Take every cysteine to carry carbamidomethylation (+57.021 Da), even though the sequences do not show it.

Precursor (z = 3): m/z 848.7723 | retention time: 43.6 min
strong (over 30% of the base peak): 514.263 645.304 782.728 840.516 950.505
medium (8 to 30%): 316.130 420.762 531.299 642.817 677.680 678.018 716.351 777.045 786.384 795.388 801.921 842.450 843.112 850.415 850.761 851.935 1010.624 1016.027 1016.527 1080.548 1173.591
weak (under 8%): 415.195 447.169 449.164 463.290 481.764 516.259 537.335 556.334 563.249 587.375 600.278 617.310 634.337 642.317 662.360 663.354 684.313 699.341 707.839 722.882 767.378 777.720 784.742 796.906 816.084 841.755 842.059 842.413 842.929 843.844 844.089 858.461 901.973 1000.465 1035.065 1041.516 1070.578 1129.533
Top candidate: VVWEMPSLGTFNLHASLLPNYR 90%
PTMs: none | Error: -1.7 ppm | Cleavages seen: 10 of 21 | Protein: Methionyl-tRNA formyltransferase (fmt, A0AAC9D0S9) | Position in protein: 96-117 | Measured neutral mass: 2543.295 Da
Fragment annotation: 662.360 [y(5)+], 1070.578 [y(9)+], 722.882 [y(12)++], 801.921 [y(14)++], 858.461 [y(15)++], 901.973 [y(16)++], 950.505 [y(17)++], 1016.027 [y(18)++], 1080.548 [y(19)++], 1173.591 [y(20)++], 782.728 [y(20)+++], 514.263 [b(4)+], 645.304 [b(5)+], 617.310 [a(5)+], 316.130 [int MPS], 415.195 [int VWE], 447.169 [int WEM], 1016.527 [y(18)++ isotope]

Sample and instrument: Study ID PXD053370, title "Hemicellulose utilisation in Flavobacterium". The sample was prepared from Flavobacterium sp. F52. The sample: material: whole cells; medium: minimal A medium with glucose. Proteolysis was carried out with trypsin. The data come from Orbitrap Fusion.